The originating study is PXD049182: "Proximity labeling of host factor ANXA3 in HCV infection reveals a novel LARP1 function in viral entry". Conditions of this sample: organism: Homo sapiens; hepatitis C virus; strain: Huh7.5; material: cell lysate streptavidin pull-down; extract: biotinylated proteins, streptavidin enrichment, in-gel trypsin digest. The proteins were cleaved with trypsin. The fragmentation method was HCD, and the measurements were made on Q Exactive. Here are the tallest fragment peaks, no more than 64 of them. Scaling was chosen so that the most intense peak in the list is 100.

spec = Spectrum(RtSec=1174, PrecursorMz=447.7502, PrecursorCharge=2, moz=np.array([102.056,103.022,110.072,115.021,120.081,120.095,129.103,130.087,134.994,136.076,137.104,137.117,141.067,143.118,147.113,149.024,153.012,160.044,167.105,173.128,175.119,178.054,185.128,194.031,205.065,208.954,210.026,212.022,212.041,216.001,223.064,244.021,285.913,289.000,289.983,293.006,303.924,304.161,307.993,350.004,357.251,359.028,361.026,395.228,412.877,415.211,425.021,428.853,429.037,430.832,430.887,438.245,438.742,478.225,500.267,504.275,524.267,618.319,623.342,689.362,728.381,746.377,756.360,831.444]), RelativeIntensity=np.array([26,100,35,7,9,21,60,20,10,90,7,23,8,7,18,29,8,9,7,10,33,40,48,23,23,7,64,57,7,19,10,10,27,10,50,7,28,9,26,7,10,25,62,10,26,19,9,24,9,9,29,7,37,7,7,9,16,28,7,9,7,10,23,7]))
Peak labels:
185.128,y1
438.742,prec-H2O 2+
102.056,Imm-E
524.267,b4
395.228,b3
728.381,y6
623.342,b5
500.267,y4
Candidate: R(+10)LDEVSR(+10)
Probability: 0.65
Precursor neutral mass: 893.486 Da